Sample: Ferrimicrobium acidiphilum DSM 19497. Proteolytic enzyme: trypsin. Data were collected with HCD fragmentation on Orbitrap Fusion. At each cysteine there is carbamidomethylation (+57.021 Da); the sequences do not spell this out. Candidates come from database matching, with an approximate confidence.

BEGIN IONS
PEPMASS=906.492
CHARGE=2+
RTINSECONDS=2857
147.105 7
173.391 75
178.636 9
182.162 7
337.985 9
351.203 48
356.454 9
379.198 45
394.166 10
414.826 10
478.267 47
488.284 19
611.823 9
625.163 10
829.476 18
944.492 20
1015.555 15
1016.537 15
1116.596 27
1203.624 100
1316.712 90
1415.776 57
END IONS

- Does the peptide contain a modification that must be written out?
  Yes. To be listed: deamidation on Q14.

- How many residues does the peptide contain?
  17 residues long.

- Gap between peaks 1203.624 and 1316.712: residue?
  Observed 113.088, residue mass 113.084, matched to leucine or isoleucine (L/I).

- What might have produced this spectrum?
  EPGIVLSTADLIDQ[+0.9840]LAR (prob. 95%)

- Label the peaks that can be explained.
  b4-H2O 379.198; b5-H2O 478.267; y4 488.284; y7 829.476; y8 944.492; y9 1015.555; y10 1116.596; y11 1203.624; y12 1316.712; y13 1415.776

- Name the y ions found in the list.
  y4, y7, y8, y9, y10, y11, y12 and y13.